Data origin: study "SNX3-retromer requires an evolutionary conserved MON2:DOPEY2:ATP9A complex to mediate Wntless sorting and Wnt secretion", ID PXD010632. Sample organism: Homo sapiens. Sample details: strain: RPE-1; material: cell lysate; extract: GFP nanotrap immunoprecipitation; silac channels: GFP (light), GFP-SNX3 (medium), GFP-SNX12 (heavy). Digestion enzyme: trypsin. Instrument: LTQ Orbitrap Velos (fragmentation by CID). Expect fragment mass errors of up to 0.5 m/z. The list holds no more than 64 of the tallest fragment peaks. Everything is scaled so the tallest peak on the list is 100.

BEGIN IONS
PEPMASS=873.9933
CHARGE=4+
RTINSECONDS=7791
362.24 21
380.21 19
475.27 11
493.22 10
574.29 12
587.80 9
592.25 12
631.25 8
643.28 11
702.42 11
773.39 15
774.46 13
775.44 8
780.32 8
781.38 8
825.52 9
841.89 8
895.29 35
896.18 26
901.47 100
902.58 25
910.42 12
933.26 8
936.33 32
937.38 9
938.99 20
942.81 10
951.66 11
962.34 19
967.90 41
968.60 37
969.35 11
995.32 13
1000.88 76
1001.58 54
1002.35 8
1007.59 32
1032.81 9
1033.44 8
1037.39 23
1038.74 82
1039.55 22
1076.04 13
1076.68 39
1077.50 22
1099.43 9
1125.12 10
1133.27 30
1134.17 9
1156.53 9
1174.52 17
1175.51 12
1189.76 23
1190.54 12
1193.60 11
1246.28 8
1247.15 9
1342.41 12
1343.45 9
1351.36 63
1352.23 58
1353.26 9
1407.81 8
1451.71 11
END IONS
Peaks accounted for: 901.47 -> y24^3+, 1038.74 -> y28^3+, 1000.88 -> y27^3+ or b27^3+, 1351.36 -> y24^2+, 967.90 -> y26^3+, 1007.59 -> y18^2+, 936.33 -> y8, 1133.27 -> y20^2+, 1037.39 -> y9, 1189.76 -> y21^2+, 938.99 -> y25^3+, 380.21 -> b3, 1174.52 -> y10, 773.39 -> y7, 1076.04 -> y19^2+, 592.25 -> b5, 1175.51 -> y10 M+1, 574.29 -> b5-18 or b15^3+, 475.27 -> b4-18, 702.42 -> y6, 1451.71 -> y26^2+ or a13, 493.22 -> b4, 587.80 -> y10^2+, 1156.53 -> y10-18, 937.38 -> y8 M+1, 1407.81 -> y25^2+, 1246.28 -> y22^2+, 631.25 -> y5
Proposed sequence: EHLLVSIPLLINHLQAESIVVHTYAAHALER[Label:13C(6)]
How sure: confident
Error: +2.6 ppm
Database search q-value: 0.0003
Protein's organism: Homo sapiens
Observed mass: 3491.944 Da
Residues whose order the peaks leave open: E1-L3, P8-L9, L14-V21, H27-R31